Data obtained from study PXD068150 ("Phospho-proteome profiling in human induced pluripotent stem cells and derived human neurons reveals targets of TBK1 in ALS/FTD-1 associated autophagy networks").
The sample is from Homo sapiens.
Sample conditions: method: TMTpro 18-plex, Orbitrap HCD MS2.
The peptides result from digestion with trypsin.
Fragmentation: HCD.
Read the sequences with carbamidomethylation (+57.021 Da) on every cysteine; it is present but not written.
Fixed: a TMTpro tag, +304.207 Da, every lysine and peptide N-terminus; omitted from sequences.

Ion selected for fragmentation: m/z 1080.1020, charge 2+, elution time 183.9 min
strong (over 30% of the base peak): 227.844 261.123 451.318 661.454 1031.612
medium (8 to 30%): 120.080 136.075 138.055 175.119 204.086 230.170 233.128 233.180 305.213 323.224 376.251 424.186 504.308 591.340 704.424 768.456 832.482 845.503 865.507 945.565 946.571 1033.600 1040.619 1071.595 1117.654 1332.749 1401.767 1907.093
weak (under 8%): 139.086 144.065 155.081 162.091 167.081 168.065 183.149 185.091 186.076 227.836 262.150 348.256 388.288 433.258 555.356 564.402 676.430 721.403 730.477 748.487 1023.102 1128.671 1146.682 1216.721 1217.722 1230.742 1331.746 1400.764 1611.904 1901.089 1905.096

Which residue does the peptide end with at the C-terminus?
That is lysine (K).

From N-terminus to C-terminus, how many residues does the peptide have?
The peptide has 14 residues.

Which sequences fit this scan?
AQSLQLSLADS[Phospho]PLK (99%)

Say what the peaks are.
- y_1, 451.318
- y_3, 661.454
- b_5, 832.482
- whole tag, 305.213
- b_3, 591.340
- b_1, 376.251
- b_2, 504.308
- b_4, 704.424
- y_5-H3PO4, 845.503
- b_6, 945.565
- p-NH3^2, 1071.595
- y_2, 564.402
- y_4-H3PO4, 730.477
- a_1, 348.256
- a_4, 676.430
- b_9 iso1, 1217.722
- b_11-H3PO4, 1400.764
- b_10, 1331.746
- b_9, 1216.721

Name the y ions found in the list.
y1, y2 and y3.

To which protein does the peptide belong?
Coiled-coil domain-containing protein 71 (CCDC71, Q8IV32), residues 198 to 211.

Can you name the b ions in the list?
b1, b2, b3, b4, b5, b6, b9 and b10.

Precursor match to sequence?
Error -0.1 ppm vs. calculated m/z 1080.1021.